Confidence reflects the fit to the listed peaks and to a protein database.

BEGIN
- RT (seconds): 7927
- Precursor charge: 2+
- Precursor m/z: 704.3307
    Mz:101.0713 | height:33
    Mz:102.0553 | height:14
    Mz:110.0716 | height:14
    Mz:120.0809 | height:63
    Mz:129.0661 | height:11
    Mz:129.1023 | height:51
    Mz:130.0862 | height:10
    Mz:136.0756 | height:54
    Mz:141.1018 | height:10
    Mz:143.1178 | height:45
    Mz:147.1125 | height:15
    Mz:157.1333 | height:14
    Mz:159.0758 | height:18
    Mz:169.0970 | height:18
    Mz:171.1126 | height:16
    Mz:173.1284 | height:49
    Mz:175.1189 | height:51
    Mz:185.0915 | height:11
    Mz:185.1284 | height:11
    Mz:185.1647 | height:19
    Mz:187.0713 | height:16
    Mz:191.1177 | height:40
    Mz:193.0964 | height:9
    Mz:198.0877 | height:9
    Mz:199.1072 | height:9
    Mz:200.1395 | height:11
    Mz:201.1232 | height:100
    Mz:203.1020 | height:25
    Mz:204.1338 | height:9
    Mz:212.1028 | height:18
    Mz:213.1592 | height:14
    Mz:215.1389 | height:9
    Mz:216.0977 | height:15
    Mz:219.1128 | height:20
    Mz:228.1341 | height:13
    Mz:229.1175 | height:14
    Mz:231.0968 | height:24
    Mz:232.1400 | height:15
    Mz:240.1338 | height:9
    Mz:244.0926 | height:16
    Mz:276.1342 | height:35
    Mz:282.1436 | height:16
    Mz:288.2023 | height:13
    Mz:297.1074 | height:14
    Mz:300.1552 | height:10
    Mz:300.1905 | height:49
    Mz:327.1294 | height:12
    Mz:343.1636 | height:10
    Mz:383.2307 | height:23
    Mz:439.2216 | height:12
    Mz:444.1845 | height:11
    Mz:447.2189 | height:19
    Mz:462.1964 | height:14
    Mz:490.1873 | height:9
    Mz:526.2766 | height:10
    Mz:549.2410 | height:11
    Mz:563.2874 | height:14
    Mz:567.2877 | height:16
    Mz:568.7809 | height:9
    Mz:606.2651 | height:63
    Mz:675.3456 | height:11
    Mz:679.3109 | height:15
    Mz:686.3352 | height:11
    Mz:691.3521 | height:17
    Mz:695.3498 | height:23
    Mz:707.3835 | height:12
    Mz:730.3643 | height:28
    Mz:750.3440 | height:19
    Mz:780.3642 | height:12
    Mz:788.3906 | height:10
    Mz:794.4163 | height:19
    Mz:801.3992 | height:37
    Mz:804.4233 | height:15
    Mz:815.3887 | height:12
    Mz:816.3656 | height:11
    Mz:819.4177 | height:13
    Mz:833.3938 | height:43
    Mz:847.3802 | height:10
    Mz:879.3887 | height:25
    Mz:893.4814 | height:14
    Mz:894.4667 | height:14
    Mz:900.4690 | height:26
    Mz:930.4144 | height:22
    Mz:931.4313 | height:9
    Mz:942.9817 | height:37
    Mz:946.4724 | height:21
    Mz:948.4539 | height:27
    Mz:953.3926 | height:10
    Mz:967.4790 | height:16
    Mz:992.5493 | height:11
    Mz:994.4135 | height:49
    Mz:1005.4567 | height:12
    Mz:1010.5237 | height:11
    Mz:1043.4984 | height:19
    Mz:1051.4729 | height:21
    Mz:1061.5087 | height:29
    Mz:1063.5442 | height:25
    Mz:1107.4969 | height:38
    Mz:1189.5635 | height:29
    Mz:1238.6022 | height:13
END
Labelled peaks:
120.0809  imm. F
606.2651  y6
175.1189  y1
833.3938  y8
191.1177  a2
276.1342  b3
101.0713  imm. Q
1061.5087  y10
1189.5635  y12
946.4724  y9
219.1128  b2
1043.4984  y10-H2O
244.0926  internal GAD
232.1400  y2
102.0553  imm. E
462.1964  b5
815.3887  y8-H2O
549.2410  y5
816.3656  y8-NH3
444.1845  b5-H2O
343.1636  internal VGGE
300.1552  internal ADL
Peptide candidates:
1. AFGADLQVGGEMGR	90%
PTMs: none | Formula: C59H94N18O20S | Calculated monoisotopic mass: 1406.6612 Da | Cleavages seen: 9 of 13 | Precursor neutral mass: 1406.647 Da | Order taken from the database: A1-F2, Q7-V8, G10-M12

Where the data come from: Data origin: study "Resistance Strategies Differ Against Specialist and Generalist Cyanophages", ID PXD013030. Recorded for this sample: organism: Synechococcus; treatment: cyanophage infection. The peptides come from proteins digested with trypsin. Tandem mass spectra were obtained on Q Exactive by means of HCD fragmentation.